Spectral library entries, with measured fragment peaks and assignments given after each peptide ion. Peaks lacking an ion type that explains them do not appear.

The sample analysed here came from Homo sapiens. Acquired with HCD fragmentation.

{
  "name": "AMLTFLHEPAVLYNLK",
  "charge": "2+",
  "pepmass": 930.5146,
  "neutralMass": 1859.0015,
  "mz": [110.072,120.081,129.103,130.087,136.076,147.114,175.091,203.086,251.151,260.199,267.110,268.167,278.115,316.170,357.215,374.242,380.195,381.252,391.199,399.208,417.219,537.306,546.278,564.289,650.392,786.440,814.433,917.551,943.476,1046.595,1111.566,1183.653,1210.635,1323.721],
  "intensity": [418,159,298,230,631,510,418,699,163,452,346,231,275,283,252,495,166,189,187,376,277,407,270,177,332,190,374,999,823,255,318,460,434,300],
  "ion": ["immonium H","immonium F","y(1)-H2O","y(1)-NH3","immonium Y","y(1)","a(2)","b(2)","LH internal","y(2)","HE internal","PAV internal","YN internal","b(3)","y(3)-NH3","y(3)","LHE internal","PAVL internal","LYN internal","b(4)-H2O","b(4)","y(4)","b(5)-H2O","b(5)","y(5)","a(7)","b(7)","y(8)","b(8)","y(9)","b(10)","y(10)","b(11)","b(12)"]
}
Est. probability: 0.99

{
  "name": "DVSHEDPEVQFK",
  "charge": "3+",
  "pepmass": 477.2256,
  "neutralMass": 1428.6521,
  "mz": [110.071,120.081,129.102,130.086,147.113,187.108,197.103,215.102,225.098,227.103,228.134,294.181,354.140,374.206,382.135,404.229,405.215,422.239,469.167,521.307,568.237,608.283,632.339,650.351,665.250,683.262,747.403,991.463],
  "intensity": [103,130,301,100,173,999,132,72,457,116,131,305,155,105,150,112,185,138,355,372,115,114,155,132,68,402,204,65],
  "ion": ["immonium H","immonium F","y(1)-H2O","y(1)-NH3","y(1)","a(2)","SH-CO internal","b(2)","SH internal","PE internal","VQ internal","y(2)","SHE internal","y(6)^2","HED internal","y(3)-H2O","y(3)-NH3","y(3)","SHED internal","y(4)","b(5)","y(10)^2","y(5)-H2O","y(5)","b(6)-H2O","b(6)","y(6)","y(8)"]
}
Est. probability: 0.99